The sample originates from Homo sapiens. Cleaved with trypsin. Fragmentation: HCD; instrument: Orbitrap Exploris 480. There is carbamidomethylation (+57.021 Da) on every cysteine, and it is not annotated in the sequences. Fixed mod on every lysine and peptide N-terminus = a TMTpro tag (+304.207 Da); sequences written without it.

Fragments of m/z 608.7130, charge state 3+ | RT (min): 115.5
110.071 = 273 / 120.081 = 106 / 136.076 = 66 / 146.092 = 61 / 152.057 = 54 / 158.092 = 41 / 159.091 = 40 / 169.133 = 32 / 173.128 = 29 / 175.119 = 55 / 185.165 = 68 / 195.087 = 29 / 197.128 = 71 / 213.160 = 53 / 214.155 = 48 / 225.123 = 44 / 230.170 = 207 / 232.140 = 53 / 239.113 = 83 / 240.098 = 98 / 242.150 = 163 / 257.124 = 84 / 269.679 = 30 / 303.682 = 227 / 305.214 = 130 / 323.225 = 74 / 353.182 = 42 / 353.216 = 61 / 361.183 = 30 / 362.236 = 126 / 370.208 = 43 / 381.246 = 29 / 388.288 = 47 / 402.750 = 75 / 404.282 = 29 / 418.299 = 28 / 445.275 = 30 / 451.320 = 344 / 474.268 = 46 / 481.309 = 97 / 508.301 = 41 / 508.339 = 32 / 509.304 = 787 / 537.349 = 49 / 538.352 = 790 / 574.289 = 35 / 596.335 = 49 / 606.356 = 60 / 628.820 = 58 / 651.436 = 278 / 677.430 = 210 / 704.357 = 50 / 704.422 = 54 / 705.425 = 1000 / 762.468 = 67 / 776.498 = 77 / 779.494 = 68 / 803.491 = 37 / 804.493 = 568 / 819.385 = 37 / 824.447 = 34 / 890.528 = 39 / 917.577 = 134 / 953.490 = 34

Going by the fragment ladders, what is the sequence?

Converting the precursor at m/z 608.7130 (3+) to neutral mass gives 1823.117 Da.

y series, read from the C-terminus, starting from water plus a proton (19.018):
y1 451.320: +432.302 = K(+304.21)
y2 538.352: +87.032 = S
y3 651.436: +113.084 = L/I
y4 779.494: +128.058 = Q
From the last y ion to the intact peptide (MH+): 1044.63 = a gap (residues unknown)

Take a proton (1.007) as the start and read the b series from the N-terminus:
b1 362.236: +361.229 = G with the terminal +304.21
b2 509.304: +147.068 = F
b3 606.356: +97.052 = P
b4 705.425: +99.069 = V
b5 804.493: +99.068 = V
b6 917.577: +113.084 = L/I

Joining the ladders at b 917.577 and y 779.494: 128.06 = Q

The peptide that matches is GFPVVLQQISK, with a calculated mass of 1823.117 Da. The masses do not tell L from I, so that choice is not read from the ladders.

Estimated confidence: 99%
Peak annotations: 120.081 imm. F; 169.133 internal PV-28; 185.165 internal VL-28; 197.128 internal PV; 213.160 internal VL; 214.155 internal LQ-28; 242.150 internal LQ; 257.124 internal QQ; 269.679 y_2^2; 305.214 intact tag; 362.236 b_1; 370.208 internal LQQ; 381.246 y_4-18^2; 445.275 y_5-18^2; 451.320 y_1; 481.309 a_2; 509.304 b_2; 538.352 y_2; 606.356 b_3; 651.436 y_3; 677.430 a_4; 705.425 b_4; 762.468 y_4-17; 776.498 a_5; 779.494 y_4; 804.493 b_5; 890.528 y_5-17; 917.577 b_6